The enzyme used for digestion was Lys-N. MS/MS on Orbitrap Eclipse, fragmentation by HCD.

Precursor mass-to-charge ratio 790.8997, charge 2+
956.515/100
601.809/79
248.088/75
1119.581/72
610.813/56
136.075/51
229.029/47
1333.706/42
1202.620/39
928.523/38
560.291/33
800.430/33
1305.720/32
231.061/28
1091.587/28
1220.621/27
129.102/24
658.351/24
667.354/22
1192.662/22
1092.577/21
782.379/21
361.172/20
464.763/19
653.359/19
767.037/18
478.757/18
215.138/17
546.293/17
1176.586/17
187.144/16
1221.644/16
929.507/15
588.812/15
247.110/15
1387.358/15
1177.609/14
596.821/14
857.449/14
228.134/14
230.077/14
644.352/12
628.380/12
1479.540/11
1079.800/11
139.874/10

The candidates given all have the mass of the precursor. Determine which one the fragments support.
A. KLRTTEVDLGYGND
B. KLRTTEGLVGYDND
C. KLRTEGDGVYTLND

C

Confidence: confident, 99%
Assignments: 136.075 (Y immonium) | 187.144 (int TL-CO) | 215.138 (int TL) | 228.134 (int LN) | 230.077 (y2-H2O) | 231.061 (y2-NH3) | 248.088 (y2) | 361.172 (y3) | 478.757 (b9++) | 560.291 (b10++) | 601.809 (b11-H2O++) | 610.813 (b11++) | 628.380 (b5) | 658.351 (b12-H2O++) | 667.354 (b12++) | 782.379 (precursor-NH3++) | 800.430 (b7) | 857.449 (b8) | 928.523 (a9) | 956.515 (b9) | 1091.587 (a10) | 1119.581 (b10) | 1202.620 (b11-H2O) | 1220.621 (b11) | 1305.720 (a12) | 1333.706 (b12)